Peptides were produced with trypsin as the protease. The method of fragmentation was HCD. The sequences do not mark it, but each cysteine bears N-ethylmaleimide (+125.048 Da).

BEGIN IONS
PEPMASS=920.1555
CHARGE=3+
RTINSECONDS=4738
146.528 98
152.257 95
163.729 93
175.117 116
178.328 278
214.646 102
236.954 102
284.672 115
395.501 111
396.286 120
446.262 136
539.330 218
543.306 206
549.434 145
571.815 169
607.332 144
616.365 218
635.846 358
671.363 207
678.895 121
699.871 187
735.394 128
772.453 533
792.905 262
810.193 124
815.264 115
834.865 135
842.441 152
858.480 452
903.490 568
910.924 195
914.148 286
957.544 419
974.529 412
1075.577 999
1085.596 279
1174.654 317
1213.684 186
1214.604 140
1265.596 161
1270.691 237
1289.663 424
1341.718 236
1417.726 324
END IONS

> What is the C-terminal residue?
K, that is, lysine.

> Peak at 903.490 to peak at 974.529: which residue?
gap=71.039; residue=alanine (A); residue mass=71.037

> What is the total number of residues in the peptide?
It has 28 residues.

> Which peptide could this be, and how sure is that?
YSQRPLIVQGAGAGADVTAMGVVADAIK (99%)

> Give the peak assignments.
- 446.262: y4
- 543.306: b9^2
- 571.815: b10^2
- 607.332: b11^2
- 616.365: y6
- 635.846: b12^2
- 671.363: b13^2
- 699.871: b14^2
- 735.394: b15^2
- 772.453: y8
- 792.905: b16^2
- 842.441: b17^2
- 858.480: b7
- 903.490: y9
- 914.148: p-H2O^3
- 957.544: b8
- 974.529: y10
- 1075.577: y11
- 1085.596: b9
- 1174.654: y12
- 1214.604: b25^2
- 1270.691: b12
- 1289.663: y13
- 1341.718: b13
- 1417.726: y15

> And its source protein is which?
Homoserine dehydrogenase (FGENESH: predicted gene_2.156, A0A0K3CD65, Rhodotorula toruloides), residues 495 to 522 (other genes whose proteins hold it: 2).